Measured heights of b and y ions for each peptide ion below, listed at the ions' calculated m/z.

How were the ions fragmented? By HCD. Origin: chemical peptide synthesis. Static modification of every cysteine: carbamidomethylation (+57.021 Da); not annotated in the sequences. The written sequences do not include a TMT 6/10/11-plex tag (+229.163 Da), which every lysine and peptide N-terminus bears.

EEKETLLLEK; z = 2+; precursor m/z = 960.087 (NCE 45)
359.213 | 750 (b1)
376.276 | 1000 (y1)
488.255 | 660 (b2)
505.318 | 280 (y2)
538.305 | 290 (b5++)
594.847 | 190 (b6++)
618.402 | 380 (y3)
651.389 | 130 (b7++)
731.486 | 180 (y4)
844.570 | 130 (y5)
845.513 | 620 (b3)
945.618 | 80 (y6)
974.556 | 820 (b4)
1075.604 | 710 (b5)
1188.688 | 490 (b6)
1301.772 | 220 (b7)

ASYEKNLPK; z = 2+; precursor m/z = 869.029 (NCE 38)
301.207 | 170 (b1)
376.276 | 180 (y1)
388.239 | 90 (b2)
473.328 | 1000 (y2)
529.360 | 150 (y5++)
551.303 | 70 (b3)
576.327 | 160 (b6++)
586.413 | 120 (y3)
632.869 | 180 (b7++)
675.413 | 50 (y7++)
680.345 | 170 (b4)
700.456 | 110 (y4)
718.929 | 110 (y8++)
1037.603 | 120 (b5)
1057.713 | 60 (y5)
1151.646 | 340 (b6)
1186.756 | 50 (y6)
1264.730 | 280 (b7)
1436.851 | 50 (y8)

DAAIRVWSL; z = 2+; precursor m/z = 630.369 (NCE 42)
132.102 | 110 (y1)
219.134 | 180 (y2)
345.197 | 480 (b1)
378.732 | 510 (b5++)
405.213 | 40 (y3)
416.234 | 310 (b2)
428.266 | 70 (b6++)
487.271 | 1000 (b3)
521.306 | 70 (b7++)
564.822 | 70 (b8++)
600.355 | 330 (b4)
660.383 | 60 (y5)
756.457 | 30 (b5)
773.467 | 30 (y6)
844.504 | 50 (y7)
915.541 | 370 (y8)

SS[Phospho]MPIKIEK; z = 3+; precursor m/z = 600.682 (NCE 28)
317.202 | 80 (b1)
376.276 | 190 (y1)
484.201 | 220 (b2)
488.334 | 120 (y4++)
505.318 | 120 (y2)
544.876 | 40 (y5++)
591.822 | 280 (b6++)
593.402 | 1000 (y6++)
615.241 | 70 (b3)
618.402 | 100 (y3)
648.364 | 90 (b7++)
658.922 | 970 (y7++)
712.885 | 70 (b8++)